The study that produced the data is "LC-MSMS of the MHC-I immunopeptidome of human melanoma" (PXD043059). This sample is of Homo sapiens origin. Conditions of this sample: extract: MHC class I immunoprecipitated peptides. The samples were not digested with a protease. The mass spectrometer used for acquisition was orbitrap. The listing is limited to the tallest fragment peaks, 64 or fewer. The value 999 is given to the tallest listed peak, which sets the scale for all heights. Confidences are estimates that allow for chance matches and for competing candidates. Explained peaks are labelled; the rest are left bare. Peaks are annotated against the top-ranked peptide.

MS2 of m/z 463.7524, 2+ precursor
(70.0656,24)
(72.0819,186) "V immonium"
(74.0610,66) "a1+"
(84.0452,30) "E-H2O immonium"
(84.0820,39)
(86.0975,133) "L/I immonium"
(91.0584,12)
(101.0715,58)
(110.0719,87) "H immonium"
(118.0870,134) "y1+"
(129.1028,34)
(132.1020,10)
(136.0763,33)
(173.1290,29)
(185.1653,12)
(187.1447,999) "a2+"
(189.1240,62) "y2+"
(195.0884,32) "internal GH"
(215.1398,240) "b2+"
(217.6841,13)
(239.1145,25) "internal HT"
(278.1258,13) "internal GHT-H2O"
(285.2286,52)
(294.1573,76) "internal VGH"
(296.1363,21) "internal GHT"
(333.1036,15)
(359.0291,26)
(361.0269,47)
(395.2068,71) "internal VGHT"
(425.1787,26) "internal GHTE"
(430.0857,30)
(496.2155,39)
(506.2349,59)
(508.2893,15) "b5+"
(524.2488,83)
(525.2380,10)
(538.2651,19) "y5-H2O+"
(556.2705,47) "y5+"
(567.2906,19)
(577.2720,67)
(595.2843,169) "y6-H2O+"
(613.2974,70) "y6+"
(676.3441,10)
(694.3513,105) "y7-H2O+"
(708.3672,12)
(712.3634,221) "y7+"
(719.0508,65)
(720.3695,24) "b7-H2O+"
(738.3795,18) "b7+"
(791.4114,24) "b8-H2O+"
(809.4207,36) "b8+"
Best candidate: TLVGHTEAV
P(correct): 99%
Mods: none
Formula: C40H67N11O14
Theoretical neutral mass: 925.4869 Da
Precursor mass error: +3.6 ppm
Share of listed intensity explained: 79%
Cleavages seen: 6 of 8
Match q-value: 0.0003
Source protein: WD repeat-containing protein 5B (WDR5B, Q86VZ2)
Location: 36-44
Protein's organism: Homo sapiens
Observed mass: 925.490 Da
Residues whose order the peaks leave open: T1-L2, T6-E7